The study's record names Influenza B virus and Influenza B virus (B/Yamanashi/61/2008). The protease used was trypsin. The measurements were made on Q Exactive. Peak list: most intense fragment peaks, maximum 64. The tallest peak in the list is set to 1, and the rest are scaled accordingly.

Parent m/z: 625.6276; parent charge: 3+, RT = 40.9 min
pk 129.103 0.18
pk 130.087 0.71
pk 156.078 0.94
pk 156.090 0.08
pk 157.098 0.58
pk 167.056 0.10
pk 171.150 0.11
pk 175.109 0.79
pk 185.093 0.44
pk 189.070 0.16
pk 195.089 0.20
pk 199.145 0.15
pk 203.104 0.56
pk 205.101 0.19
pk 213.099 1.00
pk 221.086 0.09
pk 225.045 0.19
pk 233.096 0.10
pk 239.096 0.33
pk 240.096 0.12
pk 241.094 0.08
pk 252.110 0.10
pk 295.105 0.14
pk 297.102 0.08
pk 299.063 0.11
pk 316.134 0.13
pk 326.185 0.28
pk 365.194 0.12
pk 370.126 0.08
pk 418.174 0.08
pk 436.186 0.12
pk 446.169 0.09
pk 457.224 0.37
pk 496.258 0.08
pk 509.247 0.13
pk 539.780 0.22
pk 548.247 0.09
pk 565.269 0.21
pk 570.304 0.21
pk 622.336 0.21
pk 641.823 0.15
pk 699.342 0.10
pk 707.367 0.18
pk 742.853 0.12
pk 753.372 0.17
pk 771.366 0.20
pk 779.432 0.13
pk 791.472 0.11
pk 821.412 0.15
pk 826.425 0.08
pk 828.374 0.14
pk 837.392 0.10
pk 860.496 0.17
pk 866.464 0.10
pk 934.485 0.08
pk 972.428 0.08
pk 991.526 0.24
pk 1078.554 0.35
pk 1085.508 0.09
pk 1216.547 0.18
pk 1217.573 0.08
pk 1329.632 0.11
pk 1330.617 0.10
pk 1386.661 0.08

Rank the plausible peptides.
TTMGSDGFSGLNHIMIGH (99%)

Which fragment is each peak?
y2 (213.099); y1 (156.078); a2 (175.109); b2 (203.104); b2-H2O (185.093); y4 (457.224); y10 (1078.554); y3 (326.185); y9 (991.526); y10++ (539.780); y5 (570.304); y2-H2O (195.089); y15++ (771.366); int TM-CO (205.101); y6 (707.367); int MG (189.070); y12++ (641.823); y7 (821.412); y16-NH3++ (828.374); b3-H2O (316.134); int LNH (365.194); y14++ (742.853); int NH (252.110); y13++ (699.342); int TM (233.096); y9++ (496.258); y8 (934.485)

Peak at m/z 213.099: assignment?
The identity of the m/z 213.099 peak is y2: the last 2 residues (GH), charge 1+.